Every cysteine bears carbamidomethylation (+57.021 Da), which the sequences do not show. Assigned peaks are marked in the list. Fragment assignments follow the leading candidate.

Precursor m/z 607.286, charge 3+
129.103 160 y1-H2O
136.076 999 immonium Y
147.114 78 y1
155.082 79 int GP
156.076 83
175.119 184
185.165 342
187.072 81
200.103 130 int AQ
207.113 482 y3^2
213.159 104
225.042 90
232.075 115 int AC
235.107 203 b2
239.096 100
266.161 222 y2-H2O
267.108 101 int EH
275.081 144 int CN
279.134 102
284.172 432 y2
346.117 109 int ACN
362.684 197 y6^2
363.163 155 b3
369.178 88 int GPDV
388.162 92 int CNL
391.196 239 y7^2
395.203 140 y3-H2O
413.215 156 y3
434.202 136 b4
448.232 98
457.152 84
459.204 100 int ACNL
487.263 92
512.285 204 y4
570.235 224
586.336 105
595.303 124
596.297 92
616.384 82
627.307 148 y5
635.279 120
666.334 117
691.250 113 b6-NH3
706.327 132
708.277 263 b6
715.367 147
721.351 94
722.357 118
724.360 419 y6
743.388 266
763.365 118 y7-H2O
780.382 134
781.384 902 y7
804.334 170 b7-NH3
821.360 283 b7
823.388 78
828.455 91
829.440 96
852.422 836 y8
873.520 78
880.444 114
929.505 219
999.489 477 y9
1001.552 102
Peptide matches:
1) YAQACNLFAGPDVEHK (confidence 99%)
Modifications: only the fixed ones
Theoretical neutral mass: 1818.8359 Da
Bond coverage: 13 of 15
Protein: Monooxygenase (FRAAL3435, Q0RK79)
Residues whose order the peaks leave open: Y1-A2, C5-N6

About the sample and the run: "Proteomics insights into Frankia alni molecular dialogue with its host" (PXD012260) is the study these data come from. Sample organism: Frankia alni ACN14a. Conditions of this sample: strain: ACN14a. Cleavage enzyme: trypsin. Recorded on Q Exactive.